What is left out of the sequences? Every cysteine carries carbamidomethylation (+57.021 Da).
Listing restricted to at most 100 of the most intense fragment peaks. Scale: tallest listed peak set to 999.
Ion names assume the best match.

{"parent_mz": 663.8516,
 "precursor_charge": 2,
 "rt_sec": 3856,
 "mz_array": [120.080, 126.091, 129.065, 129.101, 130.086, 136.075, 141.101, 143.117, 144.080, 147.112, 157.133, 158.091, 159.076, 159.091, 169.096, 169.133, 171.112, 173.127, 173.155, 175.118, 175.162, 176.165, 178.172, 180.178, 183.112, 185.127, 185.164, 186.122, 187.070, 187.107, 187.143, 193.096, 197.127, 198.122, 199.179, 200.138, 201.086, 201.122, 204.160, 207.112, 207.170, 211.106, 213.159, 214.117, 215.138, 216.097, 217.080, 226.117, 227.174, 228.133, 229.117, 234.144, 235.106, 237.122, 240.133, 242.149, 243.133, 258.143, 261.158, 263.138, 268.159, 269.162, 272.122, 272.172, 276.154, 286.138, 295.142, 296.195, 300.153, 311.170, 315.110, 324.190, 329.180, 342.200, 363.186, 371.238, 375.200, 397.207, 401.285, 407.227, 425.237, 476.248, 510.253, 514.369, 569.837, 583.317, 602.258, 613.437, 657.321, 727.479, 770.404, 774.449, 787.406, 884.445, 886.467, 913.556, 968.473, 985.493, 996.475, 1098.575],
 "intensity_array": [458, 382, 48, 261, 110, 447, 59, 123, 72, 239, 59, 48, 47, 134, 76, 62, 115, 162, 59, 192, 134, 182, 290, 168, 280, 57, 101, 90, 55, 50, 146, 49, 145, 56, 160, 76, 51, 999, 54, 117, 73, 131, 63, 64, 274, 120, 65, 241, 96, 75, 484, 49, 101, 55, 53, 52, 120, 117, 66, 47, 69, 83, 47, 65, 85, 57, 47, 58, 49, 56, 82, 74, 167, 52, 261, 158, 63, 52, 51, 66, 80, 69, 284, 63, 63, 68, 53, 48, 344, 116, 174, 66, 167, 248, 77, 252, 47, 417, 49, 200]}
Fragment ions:
y1	147.112
y2	276.154
y3	363.186
y4	510.253
y5	657.321
y6	770.404
y7	884.445
y8	985.493
y9	1098.575
b2	229.117
b3	342.200
y1-H2O	129.101
y1-NH3	130.086
y2-H2O	258.143
y8-NH3	968.473
b2-H2O	211.106
b3-H2O	324.190
b4-H2O	425.237
a2	201.122
int ITN-H2O	311.170
int ITN	329.180
int NLF	375.200
int TNLF	476.248
imm F	120.080
Suggested sequence: EVITNLFFSEK
ID confidence: 0.99
Modified residues: none | Calculated mass: 1325.6867 Da | Error: +1.5 ppm | Explained intensity: 41% | Backbone bonds with an ion: 9 of 10 | Measured neutral mass: 1325.689 Da | Order not fixed by the main ion series: E1-V2

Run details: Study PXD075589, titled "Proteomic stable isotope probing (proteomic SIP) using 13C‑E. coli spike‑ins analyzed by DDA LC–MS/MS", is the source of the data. Experimental condition: organism: mouse gut microbiome with Escherichia coli spike-in; material: feces peptides spiked with E. coli peptides; treatment: 13C-labeled E. coli peptide spike-in; dose: 50 atom% 13C. Digestion protease: trypsin. Acquisition details: instrument Orbitrap Fusion, fragmentation HCD.